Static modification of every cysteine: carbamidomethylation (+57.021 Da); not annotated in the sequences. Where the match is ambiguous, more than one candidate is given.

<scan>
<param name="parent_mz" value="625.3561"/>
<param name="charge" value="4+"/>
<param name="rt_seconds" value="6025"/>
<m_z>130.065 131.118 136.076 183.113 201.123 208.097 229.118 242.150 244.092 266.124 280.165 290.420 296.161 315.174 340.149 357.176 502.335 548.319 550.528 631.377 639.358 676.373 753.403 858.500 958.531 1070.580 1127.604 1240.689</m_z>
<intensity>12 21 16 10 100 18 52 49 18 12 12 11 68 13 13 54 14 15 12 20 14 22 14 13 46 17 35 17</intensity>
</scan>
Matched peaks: 502.335 (y4), 631.377 (y5), 858.500 (y7), 1070.580 (y9), 1127.604 (y10), 1240.689 (y11), 753.403 (y13 2+), 958.531 (y17 2+), 639.358 (y17 3+), 242.150 (b2), 357.176 (b3), 340.149 (b3-NH3), 183.113 (internal SI-H2O), 201.123 (internal SI), 229.118 (internal DI), 244.092 (internal QD), 266.124 (internal HQ), 548.319 (internal PSIIH), 676.373 (internal PSIIHQ)
Possible sequences:
#1 LQDILPSIIHQLGPDNLENLKK | fairly high, 90%
Modifications: none
Elemental formula: C112H188N30O34
Calculated monoisotopic mass: 2497.3904 Da
Precursor error: +1.9 ppm
Cleavages seen: 10 of 21
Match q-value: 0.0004

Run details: The origin of the sample is Cajanus cajan. Sample conditions: material: leaf. The enzyme used for digestion was trypsin. Spectra from Q Exactive HF.